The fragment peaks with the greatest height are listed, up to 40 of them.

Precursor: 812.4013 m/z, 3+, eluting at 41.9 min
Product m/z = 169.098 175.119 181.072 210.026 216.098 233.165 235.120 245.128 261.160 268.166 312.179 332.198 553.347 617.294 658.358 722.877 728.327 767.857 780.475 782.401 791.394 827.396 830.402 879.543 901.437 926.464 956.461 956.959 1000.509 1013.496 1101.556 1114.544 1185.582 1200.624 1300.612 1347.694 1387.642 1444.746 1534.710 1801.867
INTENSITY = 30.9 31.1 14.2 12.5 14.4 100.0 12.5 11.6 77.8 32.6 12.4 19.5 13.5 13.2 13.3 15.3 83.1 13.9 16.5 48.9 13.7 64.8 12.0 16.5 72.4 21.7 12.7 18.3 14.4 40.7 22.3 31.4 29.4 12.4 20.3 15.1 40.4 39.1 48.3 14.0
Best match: FLASSQPAVFSDATSVVGC[Carbamidomethyl]QAHR
Chance of being right: 99%
Close rivals: none
Modifications: carbamidomethylation on C19 | Formula: C105H163N31O34S | Calculated monoisotopic mass: 2434.1699 Da | Cleavages seen: 14 of 22 | Species: Candidatus Nitrospira | Measured neutral mass: 2434.182 Da | Order taken from the database: F1-L2, S4-Q6, P7-V9, G18-A21
Ions assigned:
169.098	PA internal
175.119	y1
216.098	SQ internal
233.165	a2
261.160	b2
268.166	PAV internal
312.179	y2
332.198	b3
617.294	b6-NH3
728.327	y6
767.857	y14++
827.396	y7
901.437	y17++
926.464	y8
956.461	y18-H2O++
956.959	y18-NH3++
1013.496	y9
1114.544	y10
1185.582	y11
1300.612	y12
1387.642	y13
1534.710	y14
1801.867	y17

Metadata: Sample: Candidatus Nitrospira inopinata. The peptides result from digestion with trypsin. Fragmentation: HCD; instrument: Q Exactive HF.